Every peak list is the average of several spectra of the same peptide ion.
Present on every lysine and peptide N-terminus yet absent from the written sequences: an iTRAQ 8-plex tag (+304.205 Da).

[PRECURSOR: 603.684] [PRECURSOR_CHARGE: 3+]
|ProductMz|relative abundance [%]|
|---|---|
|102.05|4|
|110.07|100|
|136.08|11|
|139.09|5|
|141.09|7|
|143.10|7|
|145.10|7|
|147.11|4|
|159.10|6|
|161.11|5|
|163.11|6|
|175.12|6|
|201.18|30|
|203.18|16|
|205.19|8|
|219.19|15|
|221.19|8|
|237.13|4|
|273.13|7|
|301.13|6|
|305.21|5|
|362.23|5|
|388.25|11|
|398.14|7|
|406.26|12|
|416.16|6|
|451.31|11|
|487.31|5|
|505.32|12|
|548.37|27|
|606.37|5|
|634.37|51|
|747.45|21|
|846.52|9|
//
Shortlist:
1. TVEIVHYDPK, very strong, 99%
PTMs: only the fixed ones | Intensity explained: 66% | Species: Arabidopsis thaliana
Annotated peaks: E immonium = 102.05, H immonium = 110.07, Y immonium = 136.08, internal VH = 237.13, internal HY-CO = 273.13, internal HY = 301.13, whole tag = 305.21, b(1) = 406.26, internal HYD = 416.16, y(1) = 451.31, b(2)-H2O = 487.31, b(2) = 505.32, y(2) = 548.37, a(3) = 606.37, b(3) = 634.37, b(4) = 747.45, b(5) = 846.52

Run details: Organism of origin: Arabidopsis thaliana. Ions fragmented via HCD.